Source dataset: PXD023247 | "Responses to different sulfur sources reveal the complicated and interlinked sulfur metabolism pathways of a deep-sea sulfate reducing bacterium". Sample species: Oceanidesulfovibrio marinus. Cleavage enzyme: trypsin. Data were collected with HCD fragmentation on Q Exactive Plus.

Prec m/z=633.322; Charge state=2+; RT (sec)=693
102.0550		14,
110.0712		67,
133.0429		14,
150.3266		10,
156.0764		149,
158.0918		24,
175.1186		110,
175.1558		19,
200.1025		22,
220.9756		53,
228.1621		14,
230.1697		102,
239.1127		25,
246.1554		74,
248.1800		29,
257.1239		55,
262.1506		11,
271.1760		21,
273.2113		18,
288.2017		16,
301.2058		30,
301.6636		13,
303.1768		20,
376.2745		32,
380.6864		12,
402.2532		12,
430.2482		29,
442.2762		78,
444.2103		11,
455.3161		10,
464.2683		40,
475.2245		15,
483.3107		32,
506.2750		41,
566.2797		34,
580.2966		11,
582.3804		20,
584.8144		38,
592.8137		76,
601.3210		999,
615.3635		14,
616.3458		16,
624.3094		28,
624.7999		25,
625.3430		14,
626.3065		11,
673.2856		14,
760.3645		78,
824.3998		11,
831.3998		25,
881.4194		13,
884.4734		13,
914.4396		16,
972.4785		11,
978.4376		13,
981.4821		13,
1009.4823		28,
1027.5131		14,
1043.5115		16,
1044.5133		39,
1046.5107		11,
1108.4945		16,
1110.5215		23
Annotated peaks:
102.06  Imm-E
158.09  y(1)-NH3
175.12  y(1)
230.17  intact tag
271.18  y(2)-NH3
273.21  a(1)
288.20  y(2)
301.21  b(1)
402.25  a(2)
430.25  b(2)
442.28  y(4)-CH4SO
506.28  y(4)
601.32  precursor-CH4SO++
624.31  precursor-H2O++
624.80  precursor-NH3++
760.36  b(5)
831.40  b(6)
914.44  b(7)-CH4SO
978.44  b(7)
Candidates, best first: {"(+229.16)-AESQDAM(+15.99)LR": "99%"}
PTMs: a TMT 6/10/11-plex tag on the N-terminus and oxidation on M7 | Molecular formula: C48[13C]4H89N14[15N]O19S | Theoretical neutral mass: 1264.6284 Da | Intensity explained: 59% | Backbone bonds with an ion: 6 of 8 | From protein: Phage shock protein PspA (pspA, A0ABX6NHK4) | Species: Oceanidesulfovibrio marinus | Residues whose order the peaks leave open: S3-D5